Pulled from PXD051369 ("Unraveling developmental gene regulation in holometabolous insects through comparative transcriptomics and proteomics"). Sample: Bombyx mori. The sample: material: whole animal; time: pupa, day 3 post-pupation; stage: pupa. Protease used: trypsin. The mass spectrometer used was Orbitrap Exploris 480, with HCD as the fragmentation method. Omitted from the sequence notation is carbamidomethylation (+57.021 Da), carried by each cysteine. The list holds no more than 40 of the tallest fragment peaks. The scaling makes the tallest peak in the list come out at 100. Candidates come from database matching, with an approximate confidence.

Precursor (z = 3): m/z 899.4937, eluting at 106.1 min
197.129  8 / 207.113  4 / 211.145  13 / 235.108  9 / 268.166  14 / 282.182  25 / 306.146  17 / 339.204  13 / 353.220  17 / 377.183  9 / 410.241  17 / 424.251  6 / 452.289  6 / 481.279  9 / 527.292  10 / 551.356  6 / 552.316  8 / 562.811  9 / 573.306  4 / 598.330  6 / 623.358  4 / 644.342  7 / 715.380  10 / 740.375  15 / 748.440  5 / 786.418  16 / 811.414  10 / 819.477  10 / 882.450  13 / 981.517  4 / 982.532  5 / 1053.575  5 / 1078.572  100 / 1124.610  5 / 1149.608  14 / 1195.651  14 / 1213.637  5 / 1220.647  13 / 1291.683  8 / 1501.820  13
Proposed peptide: YAAAPVAAAPVAAAPIAAAPVAAPYYAAR (prob. 99%)
PTMs: none; Formula: C127H194N32O33; Precursor error: +4.0 ppm; Intensity explained: 83%; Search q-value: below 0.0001; From protein: Putative cuticle protein (BmorCPR68, C0H6R0); Residues: 128-156; Precursor neutral mass: 2695.459 Da; Order taken from the database: Y1-A2, P5-V6, P10-V11, P15-I16, P24-R29
Ion assignments: 197.13 is int. PV; 207.11 is a2; 211.15 is int. PI; 235.11 is b2; 268.17 is int. APV; 282.18 is int. API; 306.15 is b3; 339.20 is int. AAPV; 353.22 is int. AAPI; 377.18 is b4; 410.24 is int. PVAAA; 573.31 is b6; 644.34 is b7; 715.38 is b8; 740.38 is y6; 786.42 is b9; 811.41 is y7; 882.45 is y8; 981.52 is y9; 982.53 is b11; 1053.58 is b12; 1078.57 is y10; 1124.61 is b13; 1149.61 is y11; 1195.65 is b14; 1220.65 is y12; 1291.68 is y13; 1501.82 is y15